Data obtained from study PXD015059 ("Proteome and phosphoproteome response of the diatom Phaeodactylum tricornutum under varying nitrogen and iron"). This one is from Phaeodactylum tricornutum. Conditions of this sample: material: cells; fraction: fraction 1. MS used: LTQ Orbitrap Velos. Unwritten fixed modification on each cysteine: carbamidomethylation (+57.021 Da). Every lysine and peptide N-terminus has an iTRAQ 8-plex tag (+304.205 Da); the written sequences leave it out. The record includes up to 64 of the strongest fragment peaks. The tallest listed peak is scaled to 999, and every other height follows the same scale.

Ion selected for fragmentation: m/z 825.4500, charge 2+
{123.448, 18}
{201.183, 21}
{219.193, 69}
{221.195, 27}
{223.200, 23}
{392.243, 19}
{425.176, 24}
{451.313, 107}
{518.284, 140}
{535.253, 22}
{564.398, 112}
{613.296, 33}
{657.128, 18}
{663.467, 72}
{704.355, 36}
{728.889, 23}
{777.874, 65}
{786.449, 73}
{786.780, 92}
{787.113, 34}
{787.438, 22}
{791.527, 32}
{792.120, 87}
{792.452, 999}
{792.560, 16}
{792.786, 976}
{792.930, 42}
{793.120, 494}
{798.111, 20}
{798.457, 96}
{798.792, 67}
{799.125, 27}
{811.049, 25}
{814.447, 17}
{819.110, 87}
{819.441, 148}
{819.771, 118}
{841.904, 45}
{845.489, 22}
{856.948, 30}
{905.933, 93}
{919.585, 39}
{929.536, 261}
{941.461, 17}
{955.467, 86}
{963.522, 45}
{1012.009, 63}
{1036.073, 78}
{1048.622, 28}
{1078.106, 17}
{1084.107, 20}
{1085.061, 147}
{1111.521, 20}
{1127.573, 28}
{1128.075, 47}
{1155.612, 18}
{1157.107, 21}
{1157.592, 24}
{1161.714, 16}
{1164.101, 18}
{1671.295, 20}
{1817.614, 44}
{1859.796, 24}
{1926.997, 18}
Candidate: no peptide assigned